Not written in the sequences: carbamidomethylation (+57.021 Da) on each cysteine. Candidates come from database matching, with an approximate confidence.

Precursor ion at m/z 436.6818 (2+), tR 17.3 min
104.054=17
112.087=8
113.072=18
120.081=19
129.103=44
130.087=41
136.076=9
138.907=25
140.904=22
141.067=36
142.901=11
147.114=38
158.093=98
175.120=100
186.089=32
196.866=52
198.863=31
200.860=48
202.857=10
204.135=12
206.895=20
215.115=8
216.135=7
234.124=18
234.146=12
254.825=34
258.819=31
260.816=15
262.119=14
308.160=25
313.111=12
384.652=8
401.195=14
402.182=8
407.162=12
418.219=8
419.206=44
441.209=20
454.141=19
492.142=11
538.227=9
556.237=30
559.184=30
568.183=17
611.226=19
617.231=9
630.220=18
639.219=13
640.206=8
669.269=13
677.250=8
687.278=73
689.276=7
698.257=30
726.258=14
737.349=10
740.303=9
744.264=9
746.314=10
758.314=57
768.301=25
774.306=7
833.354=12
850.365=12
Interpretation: NAMDNASK plus a sodium ion in place of a proton (+21.982 Da), site not determined
Match probability: 90%
Source protein: ATP synthase subunit gamma (ATP3, A0A1D8PRY3)
Location: 251-258
Organism: Candida albicans
Peak labels: 147.114 y1, 234.146 y2, 556.237 y5, 687.278 y6, 758.314 y7, 186.089 b2, 454.141 b4, 568.183 b5, 639.219 b6, 726.258 b7, 129.103 y1-H2O, 130.087 y1-NH3, 216.135 y2-H2O, 538.227 y5-H2O, 669.269 y6-H2O, 740.303 y7-H2O, 158.093 a2, 611.226 a6, 698.257 a7, 104.054 imm M

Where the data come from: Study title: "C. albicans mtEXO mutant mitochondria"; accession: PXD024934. Sample from Candida albicans. Enzymatic digestion was performed using trypsin. Instrument used: LTQ Orbitrap Elite. Fragmentation used: HCD.